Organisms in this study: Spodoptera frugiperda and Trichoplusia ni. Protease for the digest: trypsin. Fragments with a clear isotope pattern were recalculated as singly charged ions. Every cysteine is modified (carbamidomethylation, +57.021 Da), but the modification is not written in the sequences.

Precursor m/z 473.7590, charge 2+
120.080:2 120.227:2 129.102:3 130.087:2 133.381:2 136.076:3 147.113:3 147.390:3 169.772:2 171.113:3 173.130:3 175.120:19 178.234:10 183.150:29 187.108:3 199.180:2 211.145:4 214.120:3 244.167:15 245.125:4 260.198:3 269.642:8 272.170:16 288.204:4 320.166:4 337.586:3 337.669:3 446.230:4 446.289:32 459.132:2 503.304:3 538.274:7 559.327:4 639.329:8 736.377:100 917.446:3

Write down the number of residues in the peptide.
8 amino acid residues.

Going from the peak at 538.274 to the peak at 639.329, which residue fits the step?
The gap is 101.055, which matches threonine (T), residue mass 101.048.

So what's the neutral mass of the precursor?
The calculation (m/z − 1.00728) × 2 returns 945.503 Da.

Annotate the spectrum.
mz,ion
175.120,y1 +R
272.170,y2 +P
538.274,y4 +HE
269.642,y4^2
639.329,y5 +T
320.166,y5^2
736.377,y6 +P
211.145,b2 +PL
183.150,a2

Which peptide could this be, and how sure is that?
PLPTHEPR - 0.98

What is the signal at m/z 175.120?
m/z 175.120, ion y1, the last residue (R), charge 1+.